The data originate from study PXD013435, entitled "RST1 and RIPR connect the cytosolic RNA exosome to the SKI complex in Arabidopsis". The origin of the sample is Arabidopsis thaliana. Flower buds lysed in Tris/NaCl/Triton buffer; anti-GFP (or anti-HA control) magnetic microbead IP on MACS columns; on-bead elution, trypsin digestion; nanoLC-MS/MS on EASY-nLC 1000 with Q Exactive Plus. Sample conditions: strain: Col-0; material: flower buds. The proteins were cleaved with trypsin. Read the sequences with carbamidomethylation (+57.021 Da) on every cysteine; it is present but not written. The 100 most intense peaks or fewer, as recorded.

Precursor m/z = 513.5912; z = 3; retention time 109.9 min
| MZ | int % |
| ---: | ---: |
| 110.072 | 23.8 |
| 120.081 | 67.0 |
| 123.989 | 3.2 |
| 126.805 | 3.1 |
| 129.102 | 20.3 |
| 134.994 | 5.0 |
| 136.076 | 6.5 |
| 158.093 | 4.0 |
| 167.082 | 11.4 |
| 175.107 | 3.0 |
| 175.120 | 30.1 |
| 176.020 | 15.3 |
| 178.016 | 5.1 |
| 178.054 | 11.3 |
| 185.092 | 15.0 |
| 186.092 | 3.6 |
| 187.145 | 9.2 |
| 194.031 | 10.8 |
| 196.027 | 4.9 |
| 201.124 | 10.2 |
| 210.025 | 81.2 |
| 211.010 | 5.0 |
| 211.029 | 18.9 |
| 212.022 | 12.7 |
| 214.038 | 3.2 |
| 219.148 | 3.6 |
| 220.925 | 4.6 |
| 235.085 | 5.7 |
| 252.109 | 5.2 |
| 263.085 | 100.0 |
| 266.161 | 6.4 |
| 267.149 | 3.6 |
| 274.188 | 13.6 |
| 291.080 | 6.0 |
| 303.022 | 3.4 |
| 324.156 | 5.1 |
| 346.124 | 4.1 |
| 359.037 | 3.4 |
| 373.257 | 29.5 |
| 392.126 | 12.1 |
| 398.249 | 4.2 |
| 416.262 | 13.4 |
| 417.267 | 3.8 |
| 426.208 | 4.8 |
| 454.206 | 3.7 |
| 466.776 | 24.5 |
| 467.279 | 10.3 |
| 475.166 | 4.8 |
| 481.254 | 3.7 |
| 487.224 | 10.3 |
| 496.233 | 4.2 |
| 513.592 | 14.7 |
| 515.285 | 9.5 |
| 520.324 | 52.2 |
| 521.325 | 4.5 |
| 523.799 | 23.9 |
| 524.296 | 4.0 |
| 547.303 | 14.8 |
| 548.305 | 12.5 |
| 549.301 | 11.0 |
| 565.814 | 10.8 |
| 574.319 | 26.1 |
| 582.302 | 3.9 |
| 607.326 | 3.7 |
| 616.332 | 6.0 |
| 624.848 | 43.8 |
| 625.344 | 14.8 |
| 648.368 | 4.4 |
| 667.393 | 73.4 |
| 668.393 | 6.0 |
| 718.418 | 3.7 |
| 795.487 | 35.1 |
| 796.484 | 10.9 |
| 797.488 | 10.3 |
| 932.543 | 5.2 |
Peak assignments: nothing assigned
Sequences that fit: no reliable match
Neutral mass: 1537.752 Da